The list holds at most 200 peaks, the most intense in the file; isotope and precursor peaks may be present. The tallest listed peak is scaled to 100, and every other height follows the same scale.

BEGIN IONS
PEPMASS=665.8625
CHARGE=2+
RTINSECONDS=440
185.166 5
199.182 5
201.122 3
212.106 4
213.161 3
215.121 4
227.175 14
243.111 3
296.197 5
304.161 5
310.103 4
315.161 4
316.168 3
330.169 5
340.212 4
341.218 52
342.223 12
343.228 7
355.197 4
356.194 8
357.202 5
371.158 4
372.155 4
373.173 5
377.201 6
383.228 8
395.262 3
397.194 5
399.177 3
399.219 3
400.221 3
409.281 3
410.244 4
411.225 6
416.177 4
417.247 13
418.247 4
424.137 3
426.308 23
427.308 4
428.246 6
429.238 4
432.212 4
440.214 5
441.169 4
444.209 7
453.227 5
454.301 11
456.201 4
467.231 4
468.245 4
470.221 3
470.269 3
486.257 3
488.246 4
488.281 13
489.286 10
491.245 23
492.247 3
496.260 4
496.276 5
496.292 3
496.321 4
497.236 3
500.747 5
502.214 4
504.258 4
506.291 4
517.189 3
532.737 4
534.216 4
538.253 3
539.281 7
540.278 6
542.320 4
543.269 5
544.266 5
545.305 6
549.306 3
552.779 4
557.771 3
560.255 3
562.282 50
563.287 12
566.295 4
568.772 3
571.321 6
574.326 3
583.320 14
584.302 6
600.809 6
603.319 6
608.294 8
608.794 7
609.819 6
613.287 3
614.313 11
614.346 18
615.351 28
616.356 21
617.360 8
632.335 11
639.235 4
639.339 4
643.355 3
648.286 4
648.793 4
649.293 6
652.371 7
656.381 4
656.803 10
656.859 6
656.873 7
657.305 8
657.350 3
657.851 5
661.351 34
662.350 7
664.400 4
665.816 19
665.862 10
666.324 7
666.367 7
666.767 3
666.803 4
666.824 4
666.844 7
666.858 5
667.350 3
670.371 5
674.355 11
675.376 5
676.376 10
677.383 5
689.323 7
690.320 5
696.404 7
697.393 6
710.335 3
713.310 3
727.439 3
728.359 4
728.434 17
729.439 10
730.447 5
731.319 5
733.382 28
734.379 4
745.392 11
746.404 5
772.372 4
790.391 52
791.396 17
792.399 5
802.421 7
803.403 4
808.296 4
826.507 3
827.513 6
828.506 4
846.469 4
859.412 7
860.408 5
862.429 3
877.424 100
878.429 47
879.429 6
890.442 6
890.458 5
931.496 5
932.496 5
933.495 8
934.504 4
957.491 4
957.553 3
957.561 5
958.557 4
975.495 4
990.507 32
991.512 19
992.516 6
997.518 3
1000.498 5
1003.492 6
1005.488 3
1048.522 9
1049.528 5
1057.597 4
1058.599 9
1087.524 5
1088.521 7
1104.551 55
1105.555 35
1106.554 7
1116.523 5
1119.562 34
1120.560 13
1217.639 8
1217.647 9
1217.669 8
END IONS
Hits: {"LLNLSEVANTEK": "firm"}
Modifications: none | Molecular formula: C57H99N15O21 | Precursor error: -2.7 ppm | Intensity explained: 44% | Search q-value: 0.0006 | Protein's organism: Acetivibrio thermocellus | Order taken from the database: T10-K12
Peak assignments: 199.182 [a2] | 201.122 [internal LS] | 227.175 [b2] | 341.218 [b3] | 342.223 [b3+i] | 377.201 [y3] | 416.177 [internal ANTE] | 426.308 [a4] | 427.308 [a4+i] | 428.246 [internal LNLS] | 444.209 [internal NLSE] | 454.301 [b4] | 491.245 [y4] | 492.247 [y4+i] | 544.266 [y5-H2O] | 552.779 [y10^2] | 562.282 [y5] | 563.287 [y5+i] | 600.809 [y11-NH3^2] | 652.371 [b6-H2O] | 656.859 [precursor-H2O^2] | 657.350 [precursor-NH3^2] | 657.851 [precursor-NH3^2+i] | 661.351 [y6] | 662.350 [y6+i] | 665.862 [precursor^2] | 666.367 [precursor^2+i] | 670.371 [b6] | 790.391 [y7] | 791.396 [y7+i] | 792.399 [y7+2i] | 859.412 [y8-H2O] | 860.408 [y8-H2O+i] | 877.424 [y8] | 878.429 [y8+i] | 879.429 [y8+2i] | 990.507 [y9] | 991.512 [y9+i] | 992.516 [y9+2i] | 1087.524 [y10-NH3] | 1104.551 [y10] | 1105.555 [y10+i] | 1106.554 [y10+2i] | 1217.639 [y11]
Likely also present: NPDNSQWALER (2+, m/z 665.31): 304.161 [y2] | 417.247 [y3] | 441.169 [b4] | 488.281 [y4] | 802.421 [y6] | 1003.492 [y8]

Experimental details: The sample originates from Acetivibrio thermocellus DSM 2360. Recorded for this sample: strain: DSM 2360; material: secretome; medium: MTC medium with cellobiose. Protease used: trypsin. The data come from timsTOF HT.